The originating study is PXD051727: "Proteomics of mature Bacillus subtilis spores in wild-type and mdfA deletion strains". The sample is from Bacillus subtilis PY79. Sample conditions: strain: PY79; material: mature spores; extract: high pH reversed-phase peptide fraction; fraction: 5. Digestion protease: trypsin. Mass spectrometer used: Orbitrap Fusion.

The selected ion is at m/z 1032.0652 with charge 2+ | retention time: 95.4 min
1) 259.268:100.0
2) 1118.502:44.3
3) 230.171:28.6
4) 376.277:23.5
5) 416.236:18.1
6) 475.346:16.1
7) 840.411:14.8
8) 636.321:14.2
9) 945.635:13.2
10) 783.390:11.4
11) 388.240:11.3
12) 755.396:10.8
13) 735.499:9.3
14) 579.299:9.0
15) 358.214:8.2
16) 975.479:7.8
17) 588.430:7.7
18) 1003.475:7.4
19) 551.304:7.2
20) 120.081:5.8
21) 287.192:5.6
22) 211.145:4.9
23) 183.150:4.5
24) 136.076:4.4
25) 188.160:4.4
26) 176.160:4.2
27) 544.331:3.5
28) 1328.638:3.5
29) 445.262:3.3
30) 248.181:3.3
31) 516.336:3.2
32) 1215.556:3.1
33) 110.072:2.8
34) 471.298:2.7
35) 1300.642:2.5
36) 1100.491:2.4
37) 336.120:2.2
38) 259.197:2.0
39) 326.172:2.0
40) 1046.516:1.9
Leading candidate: [TMT6plex]-GEYGFGYDPIFIVK[TMT6plex]
Reliability: very high, 99%
Calculated monoisotopic mass: 2062.1181 Da | Precursor error: -1.1 ppm | Intensity explained: 71% | Bonds covered: 13 of 13 | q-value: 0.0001 | Source protein: dITP/XTP pyrophosphatase (ysnA, P94558) | Order not shown by the fragments: none
Annotation: 376.277 y1, 475.346 y2, 588.430 y3, 735.499 y4, 945.635 y6, 287.192 b1, 416.236 b2, 579.299 b3, 636.321 b4, 783.390 b5, 840.411 b6, 1003.475 b7, 1118.502 b8, 1215.556 b9, 1328.638 b10, 1100.491 b8-H2O, 259.197 a1, 388.240 a2, 551.304 a3, 755.396 a5, 975.479 a7, 1300.642 a10, 183.150 internal PI-CO, 211.145 internal PI, 326.172 internal DPI, 336.120 internal GYD, 358.214 internal PIF, 471.298 internal PIFI, 120.081 imm F, 136.076 imm Y, 230.171 cleaved tag